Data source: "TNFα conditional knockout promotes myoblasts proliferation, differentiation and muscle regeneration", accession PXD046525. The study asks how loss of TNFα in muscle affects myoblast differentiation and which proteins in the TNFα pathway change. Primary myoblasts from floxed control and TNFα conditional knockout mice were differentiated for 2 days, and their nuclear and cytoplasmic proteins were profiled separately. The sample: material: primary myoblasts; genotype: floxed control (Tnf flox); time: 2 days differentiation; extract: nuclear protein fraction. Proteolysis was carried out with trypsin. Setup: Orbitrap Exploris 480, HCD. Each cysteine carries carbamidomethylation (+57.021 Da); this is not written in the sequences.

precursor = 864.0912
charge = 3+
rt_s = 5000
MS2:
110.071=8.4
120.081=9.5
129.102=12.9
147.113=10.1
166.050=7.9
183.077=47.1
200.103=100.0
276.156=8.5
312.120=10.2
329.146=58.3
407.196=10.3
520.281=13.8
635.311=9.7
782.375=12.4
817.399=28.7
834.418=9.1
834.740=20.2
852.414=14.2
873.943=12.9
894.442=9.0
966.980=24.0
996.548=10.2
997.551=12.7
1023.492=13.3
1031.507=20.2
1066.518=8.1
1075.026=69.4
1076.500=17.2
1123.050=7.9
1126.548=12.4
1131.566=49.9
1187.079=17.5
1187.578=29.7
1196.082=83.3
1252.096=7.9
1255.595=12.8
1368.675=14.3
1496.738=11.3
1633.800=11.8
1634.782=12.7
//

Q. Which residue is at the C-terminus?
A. It is lysine (K).

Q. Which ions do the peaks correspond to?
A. y1 +K 147.113, y2 +E 276.156, y3 +M 407.196, y4 +L 520.281, y5 +D 635.311, y6 +F 782.375, y9 +SEK 1126.548, y10 +E 1255.595, y11 +L 1368.675, y12 +Q 1496.738, y13 +H 1633.800, y13(2+) 817.399, y14(2+) +I 873.943, y15(2+) +W 966.980, y16(2+) +E 1031.507, y17(2+) +S 1075.026, y18(2+) +L 1131.566, y19(2+) +E 1196.082, b2 +AQ 200.103, b3 +E 329.146, y1-H2O 129.102, y17-NH3(2+) 1066.518, y18-NH3(2+) 1123.050, y19-H2O(2+) 1187.079, y19-NH3(2+) 1187.578, b2-NH3 183.077, b3-NH3 312.120, imm(H) 110.071, imm(F) 120.081

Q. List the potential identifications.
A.
- AQELSEWIHQLESEKFDLMEK, high

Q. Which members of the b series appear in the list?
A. b2 and b3.

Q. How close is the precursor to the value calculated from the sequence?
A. Theoretical m/z = 864.0880, thus error = +3.7 ppm.